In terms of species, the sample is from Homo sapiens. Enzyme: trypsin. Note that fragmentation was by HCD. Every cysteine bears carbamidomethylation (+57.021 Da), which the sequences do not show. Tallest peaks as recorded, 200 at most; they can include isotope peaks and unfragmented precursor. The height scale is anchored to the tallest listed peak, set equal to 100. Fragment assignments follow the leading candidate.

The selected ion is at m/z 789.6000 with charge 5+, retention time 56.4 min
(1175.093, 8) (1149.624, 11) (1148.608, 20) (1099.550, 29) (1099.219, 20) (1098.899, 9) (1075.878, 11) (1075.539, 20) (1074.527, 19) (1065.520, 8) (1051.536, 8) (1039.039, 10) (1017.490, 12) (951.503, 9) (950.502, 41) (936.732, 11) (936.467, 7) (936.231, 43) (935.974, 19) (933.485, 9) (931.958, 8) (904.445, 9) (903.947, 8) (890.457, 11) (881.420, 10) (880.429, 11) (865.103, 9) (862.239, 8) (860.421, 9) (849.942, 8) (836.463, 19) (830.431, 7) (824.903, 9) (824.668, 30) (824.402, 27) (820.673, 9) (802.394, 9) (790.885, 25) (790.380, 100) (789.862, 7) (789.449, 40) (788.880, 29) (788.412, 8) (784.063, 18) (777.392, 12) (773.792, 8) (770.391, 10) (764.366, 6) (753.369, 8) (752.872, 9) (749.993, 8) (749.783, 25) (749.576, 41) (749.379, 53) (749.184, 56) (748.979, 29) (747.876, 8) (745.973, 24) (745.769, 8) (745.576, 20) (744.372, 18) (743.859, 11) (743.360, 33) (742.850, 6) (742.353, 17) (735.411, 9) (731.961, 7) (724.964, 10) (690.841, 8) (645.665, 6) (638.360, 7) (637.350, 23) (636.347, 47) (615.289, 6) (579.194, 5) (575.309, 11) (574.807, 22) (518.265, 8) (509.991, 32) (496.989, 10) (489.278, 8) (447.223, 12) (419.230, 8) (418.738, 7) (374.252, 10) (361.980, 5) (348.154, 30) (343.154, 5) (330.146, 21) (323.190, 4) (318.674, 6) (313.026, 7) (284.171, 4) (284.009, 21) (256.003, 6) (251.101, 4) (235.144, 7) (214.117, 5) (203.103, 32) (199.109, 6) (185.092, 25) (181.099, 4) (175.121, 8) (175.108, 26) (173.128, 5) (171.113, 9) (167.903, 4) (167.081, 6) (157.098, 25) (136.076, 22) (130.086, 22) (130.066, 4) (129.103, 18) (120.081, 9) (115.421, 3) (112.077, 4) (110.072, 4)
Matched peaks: 120.081 imm(F); 136.076 imm(Y); 175.108 a2; 175.121 y1; 185.092 b2-H2O; 203.103 b2; 318.674 y5 2+; 330.146 int. PSY-H2O; 348.154 int. PSY; 374.252 y3; 418.738 y7 2+; 419.230 int. VAFT; 447.223 int. PSYV; 489.278 y4; 518.265 int. PSYVA; 574.807 y10 2+; 575.309 y10 2+ isotope; 636.347 y5; 637.350 y5 isotope; 645.665 y17 3+; 735.411 y6; 836.463 y7; 903.947 y16 2+; 904.445 y16 2+ isotope; 933.485 y8-NH3; 950.502 y8; 951.503 y8 isotope; 1039.039 y19 2+; 1075.539 y29 3+; 1075.878 y29 3+ isotope; 1099.219 y30 3+; 1099.550 y30 3+ isotope; 1148.608 y10
Candidates:
* TTPSYVAFTDTERLIGDAAKNQVAMN[Deamidated]PTNTVFDAKR (35%)
* TTPSYVAFTDTERLIGDAAKN[Deamidated]QVAMNPTNTVFDAKR (25%)
* TTPSYVAFTDTERLIGDAAKNQ[Deamidated]VAMNPTNTVFDAKR (15%)
* TTPSYVAFTDTERLIGDAAKNQVAMNPTNTVFDAKR selected as M+1 (10%)
Precursor neutral mass: 3942.964 Da